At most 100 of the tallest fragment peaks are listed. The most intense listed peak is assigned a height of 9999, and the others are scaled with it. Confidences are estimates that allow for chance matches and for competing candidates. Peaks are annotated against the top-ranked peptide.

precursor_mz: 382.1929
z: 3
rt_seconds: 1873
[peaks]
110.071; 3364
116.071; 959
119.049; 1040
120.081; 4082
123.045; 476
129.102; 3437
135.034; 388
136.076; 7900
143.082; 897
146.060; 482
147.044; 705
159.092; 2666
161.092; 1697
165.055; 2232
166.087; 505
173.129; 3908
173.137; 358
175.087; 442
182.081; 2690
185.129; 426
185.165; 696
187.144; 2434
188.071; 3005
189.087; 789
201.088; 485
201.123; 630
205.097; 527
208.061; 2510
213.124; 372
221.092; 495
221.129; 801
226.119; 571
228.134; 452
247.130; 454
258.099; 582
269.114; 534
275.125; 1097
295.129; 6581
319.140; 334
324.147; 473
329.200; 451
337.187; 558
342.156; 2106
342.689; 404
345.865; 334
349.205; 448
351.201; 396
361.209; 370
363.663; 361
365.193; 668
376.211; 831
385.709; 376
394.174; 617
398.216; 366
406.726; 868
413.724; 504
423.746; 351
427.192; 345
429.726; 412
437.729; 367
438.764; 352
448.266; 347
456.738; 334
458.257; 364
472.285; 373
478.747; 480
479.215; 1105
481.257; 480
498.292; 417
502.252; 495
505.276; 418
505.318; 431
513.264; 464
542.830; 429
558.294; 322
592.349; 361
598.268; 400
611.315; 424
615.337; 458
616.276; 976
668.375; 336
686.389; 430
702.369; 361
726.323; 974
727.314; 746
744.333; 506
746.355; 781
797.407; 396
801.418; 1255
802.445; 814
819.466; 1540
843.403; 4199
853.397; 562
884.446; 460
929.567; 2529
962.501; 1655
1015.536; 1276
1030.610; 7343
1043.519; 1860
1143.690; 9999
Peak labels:
- 205.097: y1 +W
- 342.156: y2 +H
- 479.215: y3 +H
- 616.276: y4 +H
- 744.333: y5 +Q
- 843.403: y6 +V
- 478.747: y7++ +I
- 1043.519: y8 +S
- 189.087: b2 +TS
- 324.147: y2-H2O
- 598.268: y4-H2O
- 727.314: y5-NH3
- 161.092: a2
- 110.071: imm. H
- 159.092: imm. W
Proposed sequence: TSIVQHHHW
ID confidence: near certain
PTMs: none
Chemical formula: C52H73N17O13
Calculated monoisotopic mass: 1143.5574 Da
Precursor mass error: -0.4 ppm
Share of listed intensity explained: 18%
Bond coverage: 8 of 8
From protein: C5a anaphylatoxin chemotactic receptor 1 (C5AR1, P21730)
Taxon: Homo sapiens

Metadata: Origin (species): Homo sapiens. The sample: material: primary tumor tissue (colon); clinical group: colorectal adenocarcinoma; extract: HLA class I peptides (W6/32 immunoprecipitation). Sample preparation did not include digestion with a protease. What were the spectra measured on? Orbitrap Ascend.